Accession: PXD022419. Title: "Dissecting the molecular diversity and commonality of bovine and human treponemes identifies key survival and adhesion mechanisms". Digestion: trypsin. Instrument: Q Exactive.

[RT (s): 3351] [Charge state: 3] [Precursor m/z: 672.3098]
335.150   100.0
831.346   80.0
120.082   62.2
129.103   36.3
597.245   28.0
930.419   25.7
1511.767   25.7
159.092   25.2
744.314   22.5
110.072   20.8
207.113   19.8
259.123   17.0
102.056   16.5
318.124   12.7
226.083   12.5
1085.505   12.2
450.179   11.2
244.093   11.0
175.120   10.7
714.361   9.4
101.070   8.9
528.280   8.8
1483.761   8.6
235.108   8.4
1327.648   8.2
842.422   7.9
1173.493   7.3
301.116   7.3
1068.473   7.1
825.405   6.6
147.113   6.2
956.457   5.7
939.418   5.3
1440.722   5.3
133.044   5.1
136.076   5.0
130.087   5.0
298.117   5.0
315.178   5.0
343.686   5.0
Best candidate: KVGNEWQNEVSFFDC[Carbamidomethyl]R
Assignment confidence: 99%
PTMs: carbamidomethylation on C15
Calculated monoisotopic mass: 2013.9003 Da
Precursor mass error: +3.6 ppm
Explained intensity: 76%
Cleavages seen: 11 of 15
Measured neutral mass: 2013.908 Da
Order not shown by the fragments: K1-E5
Fragment ions: y1 +R = 175.12, y2 +C[Carbamidomethyl] = 335.15, y3 +D = 450.18, y4 +F = 597.25, y5 +F = 744.31, y6 +S = 831.35, y7 +V = 930.42, y9 +NE = 1173.49, b5 = 528.28, b6 +W = 714.36, b7 +Q = 842.42, b8 +N = 956.46, b9 +E = 1085.51, y2-NH3 = 318.12, b9-NH3 = 1068.47, internal SF-CO = 207.11, internal NE-H2O = 226.08, internal SF = 235.11, internal NE = 244.09, internal GNE = 301.12, imm Q = 101.07, imm E = 102.06, imm F = 120.08, imm C(cam) = 133.04, imm W = 159.09